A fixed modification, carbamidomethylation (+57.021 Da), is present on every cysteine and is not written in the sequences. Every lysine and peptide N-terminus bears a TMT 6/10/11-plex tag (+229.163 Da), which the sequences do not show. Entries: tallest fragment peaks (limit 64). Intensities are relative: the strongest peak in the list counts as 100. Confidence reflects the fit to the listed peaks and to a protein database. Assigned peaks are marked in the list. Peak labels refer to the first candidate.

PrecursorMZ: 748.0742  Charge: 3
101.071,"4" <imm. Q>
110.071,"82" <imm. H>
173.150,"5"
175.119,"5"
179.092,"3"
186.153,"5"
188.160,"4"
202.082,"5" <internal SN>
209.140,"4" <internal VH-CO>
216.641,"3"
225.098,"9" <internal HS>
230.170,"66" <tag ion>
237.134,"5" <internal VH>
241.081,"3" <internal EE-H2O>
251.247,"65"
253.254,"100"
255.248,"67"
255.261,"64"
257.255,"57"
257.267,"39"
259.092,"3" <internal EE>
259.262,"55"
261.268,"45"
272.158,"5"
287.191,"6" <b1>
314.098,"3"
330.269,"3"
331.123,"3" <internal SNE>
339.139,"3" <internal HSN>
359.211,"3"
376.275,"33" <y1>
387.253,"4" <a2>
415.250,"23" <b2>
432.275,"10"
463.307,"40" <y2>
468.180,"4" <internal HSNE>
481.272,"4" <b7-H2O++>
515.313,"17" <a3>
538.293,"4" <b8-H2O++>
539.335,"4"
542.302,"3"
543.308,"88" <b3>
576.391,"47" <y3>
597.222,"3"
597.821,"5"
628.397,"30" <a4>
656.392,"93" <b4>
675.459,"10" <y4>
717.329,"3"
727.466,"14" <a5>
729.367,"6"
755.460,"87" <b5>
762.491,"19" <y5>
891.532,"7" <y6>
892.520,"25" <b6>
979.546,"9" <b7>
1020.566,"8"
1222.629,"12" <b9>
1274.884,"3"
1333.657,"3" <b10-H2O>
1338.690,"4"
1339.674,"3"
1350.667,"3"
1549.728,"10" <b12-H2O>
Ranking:
1. GQQIVHSNEEESVLSK - confident, 99%
PTMs: only the fixed ones
Calculated monoisotopic mass: 2241.2007 Da
Bonds covered: 14 of 15
Protein: Uncharacterized protein (MGAL_10B073263, A0A8B6BVY1)
Organism: Mytilus galloprovincialis
Neutral mass: 2241.201 Da
Stretches of unproven order: N8-E9

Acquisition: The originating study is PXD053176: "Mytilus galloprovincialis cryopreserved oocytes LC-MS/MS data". The sample was obtained from Mytilus galloprovincialis. The sample: material: oocytes; multiplexed conditions: seawater control, DMSO 1.5 M, ethylene glycol 1.5 M, each cryoprotectant with flash freezing or monitored slow freezing; fraction: 3. The peptides result from digestion with trypsin. Data acquired on LTQ Orbitrap Elite.